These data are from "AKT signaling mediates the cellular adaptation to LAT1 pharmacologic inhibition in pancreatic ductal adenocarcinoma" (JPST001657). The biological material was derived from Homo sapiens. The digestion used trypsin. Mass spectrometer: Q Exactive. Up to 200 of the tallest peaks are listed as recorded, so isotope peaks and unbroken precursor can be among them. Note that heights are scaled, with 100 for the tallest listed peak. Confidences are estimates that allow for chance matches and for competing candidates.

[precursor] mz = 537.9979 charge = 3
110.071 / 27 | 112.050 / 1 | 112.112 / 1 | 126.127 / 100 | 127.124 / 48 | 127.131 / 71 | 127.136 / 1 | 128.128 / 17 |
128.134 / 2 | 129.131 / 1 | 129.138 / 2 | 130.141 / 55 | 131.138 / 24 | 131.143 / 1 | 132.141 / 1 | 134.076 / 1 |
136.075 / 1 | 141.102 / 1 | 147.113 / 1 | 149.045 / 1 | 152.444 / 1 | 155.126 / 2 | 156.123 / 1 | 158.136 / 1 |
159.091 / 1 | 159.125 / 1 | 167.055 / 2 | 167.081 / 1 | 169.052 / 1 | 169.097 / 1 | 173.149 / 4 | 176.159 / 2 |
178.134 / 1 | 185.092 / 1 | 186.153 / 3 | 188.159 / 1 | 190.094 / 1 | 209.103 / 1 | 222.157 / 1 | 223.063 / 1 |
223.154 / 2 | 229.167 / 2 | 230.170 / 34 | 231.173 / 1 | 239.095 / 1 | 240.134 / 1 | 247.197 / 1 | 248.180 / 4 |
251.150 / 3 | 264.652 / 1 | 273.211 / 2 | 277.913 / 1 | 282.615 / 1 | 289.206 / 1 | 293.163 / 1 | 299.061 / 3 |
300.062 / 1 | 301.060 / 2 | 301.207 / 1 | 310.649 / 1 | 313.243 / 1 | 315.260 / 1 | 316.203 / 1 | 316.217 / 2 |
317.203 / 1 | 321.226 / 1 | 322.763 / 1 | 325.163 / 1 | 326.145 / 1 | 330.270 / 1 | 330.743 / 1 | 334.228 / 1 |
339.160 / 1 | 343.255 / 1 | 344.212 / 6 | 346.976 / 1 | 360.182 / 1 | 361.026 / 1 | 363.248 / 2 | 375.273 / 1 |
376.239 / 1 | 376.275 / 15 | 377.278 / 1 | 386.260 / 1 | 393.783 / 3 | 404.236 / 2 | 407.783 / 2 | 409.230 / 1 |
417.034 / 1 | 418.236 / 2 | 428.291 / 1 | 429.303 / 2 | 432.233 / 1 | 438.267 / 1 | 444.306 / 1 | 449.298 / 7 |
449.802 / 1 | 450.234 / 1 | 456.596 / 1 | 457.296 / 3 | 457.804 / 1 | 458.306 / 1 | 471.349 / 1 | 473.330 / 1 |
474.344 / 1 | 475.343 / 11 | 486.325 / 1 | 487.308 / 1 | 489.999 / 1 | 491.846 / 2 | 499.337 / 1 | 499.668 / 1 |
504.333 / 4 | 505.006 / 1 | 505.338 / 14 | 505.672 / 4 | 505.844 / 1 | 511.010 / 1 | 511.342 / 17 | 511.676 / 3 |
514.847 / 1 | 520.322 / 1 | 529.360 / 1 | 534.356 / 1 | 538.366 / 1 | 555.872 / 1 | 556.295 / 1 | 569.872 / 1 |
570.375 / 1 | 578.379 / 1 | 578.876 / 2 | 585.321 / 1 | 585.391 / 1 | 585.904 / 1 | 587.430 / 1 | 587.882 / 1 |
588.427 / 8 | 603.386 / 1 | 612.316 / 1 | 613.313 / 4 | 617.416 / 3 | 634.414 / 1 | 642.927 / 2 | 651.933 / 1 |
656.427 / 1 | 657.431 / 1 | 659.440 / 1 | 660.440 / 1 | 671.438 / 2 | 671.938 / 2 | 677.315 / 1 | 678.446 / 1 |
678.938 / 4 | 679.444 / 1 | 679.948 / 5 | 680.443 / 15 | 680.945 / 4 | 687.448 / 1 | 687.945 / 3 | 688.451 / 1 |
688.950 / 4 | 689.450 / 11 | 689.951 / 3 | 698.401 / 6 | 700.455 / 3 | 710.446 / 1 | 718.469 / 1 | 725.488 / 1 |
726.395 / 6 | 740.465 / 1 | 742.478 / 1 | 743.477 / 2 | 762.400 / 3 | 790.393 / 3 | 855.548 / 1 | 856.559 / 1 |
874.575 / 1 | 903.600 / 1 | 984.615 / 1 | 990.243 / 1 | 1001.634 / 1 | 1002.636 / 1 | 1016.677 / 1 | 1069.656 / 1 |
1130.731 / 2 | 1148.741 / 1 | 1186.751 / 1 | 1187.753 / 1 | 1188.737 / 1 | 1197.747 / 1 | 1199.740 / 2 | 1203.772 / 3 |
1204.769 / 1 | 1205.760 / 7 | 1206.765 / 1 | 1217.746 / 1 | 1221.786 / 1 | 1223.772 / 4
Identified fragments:
* 376.28 = y1 +K(tmt)
* 504.33 = y2 +Q
* 617.42 = y3 +L
* 344.21 = b1 +(tmt)-N
* 457.30 = b2 +L
* 407.78 = b3²⁺ +K(tmt)
* 486.33 = y2-H2O
* 487.31 = y2-NH3
* 700.46 = y4-H3PO4
* 529.36 = y5-H3PO4²⁺
* 585.90 = y6-H3PO4²⁺
* 449.30 = b4-H3PO4²⁺
* 569.87 = b6-H3PO4²⁺
* 316.22 = a1
* 429.30 = a2
* 505.34 = parent-H3PO4³⁺
* 230.17 = whole tag
* 126.13 = tag reporter
* 127.12 = tag reporter
* 127.13 = tag reporter
* 127.14 = tag reporter
* 128.13 = tag reporter
* 128.13 = tag reporter
* 129.13 = tag reporter
* 129.14 = tag reporter
* 130.14 = tag reporter
* 131.14 = tag reporter
* 131.14 = tag reporter
* 132.14 = tag reporter isotope
* 231.17 = whole tag isotope
* 377.28 = y1 isotope
* 449.80 = b4-H3PO4²⁺ isotope
* 505.67 = parent-H3PO4³⁺ isotope
* 570.38 = b6-H3PO4²⁺ isotope
Peptide: (tmt)-NLK(tmt)T(ph)LQK(tmt) (leaning); else (tmt)-NIK(tmt)T(ph)LQK(tmt) (doubtful)
The I/L forms fit the peaks equally well.